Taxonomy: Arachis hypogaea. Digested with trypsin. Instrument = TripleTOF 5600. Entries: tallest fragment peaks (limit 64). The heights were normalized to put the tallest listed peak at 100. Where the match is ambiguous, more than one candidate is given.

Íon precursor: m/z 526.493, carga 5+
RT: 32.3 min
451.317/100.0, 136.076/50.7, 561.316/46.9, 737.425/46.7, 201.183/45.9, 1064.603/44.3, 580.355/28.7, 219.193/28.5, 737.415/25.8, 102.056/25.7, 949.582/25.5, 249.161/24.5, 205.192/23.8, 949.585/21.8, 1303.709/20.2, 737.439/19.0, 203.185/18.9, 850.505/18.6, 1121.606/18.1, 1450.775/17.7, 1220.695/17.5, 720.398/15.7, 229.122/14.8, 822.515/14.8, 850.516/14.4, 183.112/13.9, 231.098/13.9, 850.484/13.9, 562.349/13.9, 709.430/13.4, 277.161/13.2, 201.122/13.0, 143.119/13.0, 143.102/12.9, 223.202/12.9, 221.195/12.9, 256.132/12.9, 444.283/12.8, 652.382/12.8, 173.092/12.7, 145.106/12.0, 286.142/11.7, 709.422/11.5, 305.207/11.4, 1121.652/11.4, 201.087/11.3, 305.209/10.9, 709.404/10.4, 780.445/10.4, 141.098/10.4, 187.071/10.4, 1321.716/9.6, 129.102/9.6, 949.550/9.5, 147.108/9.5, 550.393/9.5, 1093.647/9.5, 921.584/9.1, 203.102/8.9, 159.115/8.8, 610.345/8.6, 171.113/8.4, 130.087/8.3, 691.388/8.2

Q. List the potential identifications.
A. [+304.2054]-RFEIVN[+0.9840]GVTEVEGIAEEK[+304.2054]
Estimated confidence: very strong, 98%
Alternatives: none in contention

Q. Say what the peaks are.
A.
y1	451.317
y2	580.355
y3	709.404
y4	780.445
b3	737.425
b4	850.505
b5	949.582
b6	1064.603
b7	1121.606
b7^2+	561.316
b8	1220.695
b10	1450.775
y2-H2O	562.349
y3-H2O	691.388
b3-NH3	720.398
a3	709.430
a4	822.515
a5	921.584
GI-CO internal	143.119
GI internal	171.113
AE-CO internal	173.092
VT-H2O internal	183.112
EG internal	187.071
AE internal	201.087
VT internal	201.122
TE-CO internal	203.102
TE internal	231.098
E immonium	102.056

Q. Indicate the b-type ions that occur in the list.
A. b3, b4, b5, b6, b7, b8 and b10.

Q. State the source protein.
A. Chaperone DnaJ C-terminal domain-containing protein (Ahy_B06g080218, A0A444YHD1), residues 66 to 83 (shared; other genes: 6).

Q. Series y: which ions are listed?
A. y1, y2, y3 and y4.